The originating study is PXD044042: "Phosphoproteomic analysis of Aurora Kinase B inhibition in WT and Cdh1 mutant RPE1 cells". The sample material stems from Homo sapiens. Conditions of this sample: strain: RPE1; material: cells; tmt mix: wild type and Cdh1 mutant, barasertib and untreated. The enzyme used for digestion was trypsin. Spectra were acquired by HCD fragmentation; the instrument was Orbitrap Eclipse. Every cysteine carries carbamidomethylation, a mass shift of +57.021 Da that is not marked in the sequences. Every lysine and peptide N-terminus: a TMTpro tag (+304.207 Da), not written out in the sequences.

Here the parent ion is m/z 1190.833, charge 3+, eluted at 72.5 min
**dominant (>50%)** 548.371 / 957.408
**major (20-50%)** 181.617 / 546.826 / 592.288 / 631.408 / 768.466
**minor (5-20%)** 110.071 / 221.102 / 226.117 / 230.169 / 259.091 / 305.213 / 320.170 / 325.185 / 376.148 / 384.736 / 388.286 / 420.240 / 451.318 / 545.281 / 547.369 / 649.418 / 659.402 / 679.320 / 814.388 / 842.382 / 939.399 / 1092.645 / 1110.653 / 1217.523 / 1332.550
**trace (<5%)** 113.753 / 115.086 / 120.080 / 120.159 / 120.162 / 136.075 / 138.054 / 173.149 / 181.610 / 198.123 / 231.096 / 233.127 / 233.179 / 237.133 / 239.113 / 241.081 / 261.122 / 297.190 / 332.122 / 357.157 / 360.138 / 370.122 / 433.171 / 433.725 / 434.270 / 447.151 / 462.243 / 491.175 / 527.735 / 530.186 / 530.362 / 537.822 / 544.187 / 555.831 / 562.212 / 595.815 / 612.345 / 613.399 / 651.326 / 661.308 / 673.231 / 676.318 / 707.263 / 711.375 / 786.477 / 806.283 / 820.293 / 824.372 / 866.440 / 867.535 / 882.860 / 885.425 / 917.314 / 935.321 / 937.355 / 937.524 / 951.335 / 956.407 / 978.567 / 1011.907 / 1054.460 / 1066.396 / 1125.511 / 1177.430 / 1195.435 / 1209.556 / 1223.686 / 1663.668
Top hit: DGDSYDPYDFS[Phospho]DTEEEMPQVHT[Phospho]PK - moderate, 70% / DGDSYDPYDFSDT[Phospho]EEEMPQVHT[Phospho]PK - very low, 30%
The doubt is over which residue is modified.
Protein: DNA replication licensing factor MCM3 (MCM3, P25205)
Protein positions: 701-724
Protein's organism: Homo sapiens
Marked peaks (first sequence):
110.071  imm. H
120.080  imm. F
136.075  imm. Y
198.123  internal PQ-CO
226.117  internal PQ
231.096  internal TE
233.127  internal PY-CO
237.133  internal VH
241.081  internal EE-H2O
259.091  internal EE
261.122  internal PY
305.213  cleaved tag
325.185  internal PQV
357.157  internal MPQ
360.138  internal TEE
376.148  internal YDP
384.736  y(4)-H3PO4^2
420.240  b(1)
433.725  y(4)^2
434.270  y(5)-H3PO4^2
451.318  y(1)
462.243  internal PQVH
491.175  internal DPYD
530.362  y(2)-H2O
546.826  y(7)-H3PO4^2
548.371  y(2)
592.288  b(3)
595.815  y(7)^2
612.345  y(8)-H3PO4^2
631.408  y(3)-H3PO4
651.326  a(4)
661.308  b(4)-H2O
679.320  b(4)
711.375  y(3)-H2O
768.466  y(4)-H3PO4
814.388  a(5)
824.372  b(5)-H2O
842.382  b(5)
866.440  y(4)
867.535  y(5)-H3PO4
939.399  b(6)-H2O
957.408  b(6)
1054.460  b(7)
1092.645  y(7)-H3PO4
1217.523  b(8)
1223.686  y(8)-H3PO4
1332.550  b(9)
1663.668  b(12)-H3PO4